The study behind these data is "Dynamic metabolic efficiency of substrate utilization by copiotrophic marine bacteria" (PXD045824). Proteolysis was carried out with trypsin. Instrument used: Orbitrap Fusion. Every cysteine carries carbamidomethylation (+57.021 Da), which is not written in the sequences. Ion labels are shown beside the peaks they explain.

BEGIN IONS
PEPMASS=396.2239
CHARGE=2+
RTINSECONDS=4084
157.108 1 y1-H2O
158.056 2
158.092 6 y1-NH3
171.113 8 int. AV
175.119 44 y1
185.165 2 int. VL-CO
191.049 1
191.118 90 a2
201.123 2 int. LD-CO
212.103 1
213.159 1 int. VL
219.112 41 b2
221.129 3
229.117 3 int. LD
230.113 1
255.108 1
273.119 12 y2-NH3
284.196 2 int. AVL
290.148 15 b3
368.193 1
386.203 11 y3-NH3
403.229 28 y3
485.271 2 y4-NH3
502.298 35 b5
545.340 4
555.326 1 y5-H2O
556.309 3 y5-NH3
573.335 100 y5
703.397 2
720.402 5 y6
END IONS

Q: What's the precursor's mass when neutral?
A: Evaluating 2 × (m/z − 1.00728) gives 790.433 Da.

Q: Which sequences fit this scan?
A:
  AFAVLDR 99%

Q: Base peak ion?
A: The peak at m/z 573.335 is y5: the last 5 residues (AVLDR), charge 1+.

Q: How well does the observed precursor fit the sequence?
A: The calculated m/z comes out at 396.2241, for an error of -0.6 ppm.